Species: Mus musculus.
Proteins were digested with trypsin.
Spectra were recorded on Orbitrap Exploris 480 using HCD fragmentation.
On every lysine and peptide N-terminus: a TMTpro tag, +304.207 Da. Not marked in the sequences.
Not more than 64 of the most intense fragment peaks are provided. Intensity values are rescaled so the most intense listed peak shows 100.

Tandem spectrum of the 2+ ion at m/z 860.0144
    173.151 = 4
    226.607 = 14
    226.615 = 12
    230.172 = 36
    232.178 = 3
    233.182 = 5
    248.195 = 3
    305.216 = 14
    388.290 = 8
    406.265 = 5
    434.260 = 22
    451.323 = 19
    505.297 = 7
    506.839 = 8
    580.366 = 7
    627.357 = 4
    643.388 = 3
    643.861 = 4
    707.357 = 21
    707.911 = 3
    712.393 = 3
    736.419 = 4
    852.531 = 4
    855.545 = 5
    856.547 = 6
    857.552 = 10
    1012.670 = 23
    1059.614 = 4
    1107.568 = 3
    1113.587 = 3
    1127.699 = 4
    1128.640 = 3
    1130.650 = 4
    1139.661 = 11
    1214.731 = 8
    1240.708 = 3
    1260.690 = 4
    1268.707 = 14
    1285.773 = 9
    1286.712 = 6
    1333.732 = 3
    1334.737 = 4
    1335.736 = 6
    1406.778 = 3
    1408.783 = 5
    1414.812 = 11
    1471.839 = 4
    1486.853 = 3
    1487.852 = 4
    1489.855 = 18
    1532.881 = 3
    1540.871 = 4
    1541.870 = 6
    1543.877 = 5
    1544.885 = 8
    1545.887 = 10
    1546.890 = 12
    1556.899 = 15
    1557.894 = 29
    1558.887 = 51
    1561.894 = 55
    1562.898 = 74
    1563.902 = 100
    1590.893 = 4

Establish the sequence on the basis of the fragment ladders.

Precursor m/z = 860.0144, charge = 2+, neutral mass = 1718.014 Da.

The y-ion series, read from the C-terminus, with a start of 19.018 (water plus a proton):
y1 451.323: +432.305 = K(+304.21)
y2 580.366: +129.043 = E
y3 1012.670: +432.304 = K(+304.21)
y4 1127.699: +115.029 = D
y5 1214.731: +87.032 = S
y6 1285.773: +71.042 = A
Last y ion to MH+: 433.25 = E with the terminal +304.21

We read the b series from the N-terminus, starting from a proton (1.007):
b1 434.260: +433.253 = E with the terminal +304.21
b2 505.297: +71.037 = A
b4 707.357: +202.060 = a gap that could be A + M, or C + V, or D + S
b5 1139.661: +432.304 = K(+304.21)
b6 1268.707: +129.046 = E
Remainder from the last b ion to MH+ minus water: 432.30 = K(+304.21)

Peptide match EASDKEK; calc. mass 1718.003 Da.

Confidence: 0.99
Peak labels: 305.216 [cleaved tag] | 406.265 [a1+] | 434.260 [b1+] | 451.323 [y1+] | 505.297 [b2+] | 580.366 [y2+] | 643.388 [y6++] | 707.357 [b4+] | 1012.670 [y3+] | 1127.699 [y4+] | 1139.661 [b5+] | 1214.731 [y5+] | 1240.708 [a6+] | 1268.707 [b6+] | 1285.773 [y6+]